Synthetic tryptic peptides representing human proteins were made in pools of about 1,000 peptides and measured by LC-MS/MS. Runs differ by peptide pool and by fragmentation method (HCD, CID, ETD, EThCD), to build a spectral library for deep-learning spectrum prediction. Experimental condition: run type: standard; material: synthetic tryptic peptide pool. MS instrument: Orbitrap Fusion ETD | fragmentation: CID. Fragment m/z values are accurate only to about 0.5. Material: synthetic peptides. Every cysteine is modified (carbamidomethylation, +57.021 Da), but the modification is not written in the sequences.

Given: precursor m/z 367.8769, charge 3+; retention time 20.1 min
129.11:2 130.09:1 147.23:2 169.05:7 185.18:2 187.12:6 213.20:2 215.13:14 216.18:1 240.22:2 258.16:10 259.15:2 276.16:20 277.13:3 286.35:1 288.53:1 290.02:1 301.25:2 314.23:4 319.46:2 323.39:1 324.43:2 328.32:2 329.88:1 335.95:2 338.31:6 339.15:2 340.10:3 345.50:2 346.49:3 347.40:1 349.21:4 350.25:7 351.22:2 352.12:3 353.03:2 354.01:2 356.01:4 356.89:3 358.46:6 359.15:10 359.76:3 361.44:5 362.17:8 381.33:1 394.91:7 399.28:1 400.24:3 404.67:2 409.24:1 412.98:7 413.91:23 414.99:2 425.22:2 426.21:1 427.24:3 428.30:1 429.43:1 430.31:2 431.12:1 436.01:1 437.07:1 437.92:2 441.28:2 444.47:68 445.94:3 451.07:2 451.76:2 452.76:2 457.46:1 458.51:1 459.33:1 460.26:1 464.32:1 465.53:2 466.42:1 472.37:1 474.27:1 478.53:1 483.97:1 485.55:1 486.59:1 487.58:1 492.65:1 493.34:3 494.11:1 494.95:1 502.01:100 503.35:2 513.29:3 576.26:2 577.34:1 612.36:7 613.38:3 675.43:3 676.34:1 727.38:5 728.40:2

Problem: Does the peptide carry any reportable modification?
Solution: None.

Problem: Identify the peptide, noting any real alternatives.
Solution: VDVIVGKDEK
Match confidence: very high, 98%
Alternative assignments: n/a

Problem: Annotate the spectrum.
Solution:
* 215.13 = b2+
* 258.16 = y2-H2O+
* 276.16 = y2+
* 314.23 = b3+
* 338.31 = y6++
* 394.91 = y7++
* 413.91 = b8++
* 427.24 = b4+
* 444.47 = y8++
* 502.01 = y9++
* 576.26 = y5+
* 675.43 = y6+
* 676.34 = y6+ isotope

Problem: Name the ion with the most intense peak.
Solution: What appears at m/z 502.01 is y9++, namely the last 9 residues (DVIVGKDEK), charge 2+.

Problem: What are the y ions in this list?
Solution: y2, y5, y6, y7, y8 and y9.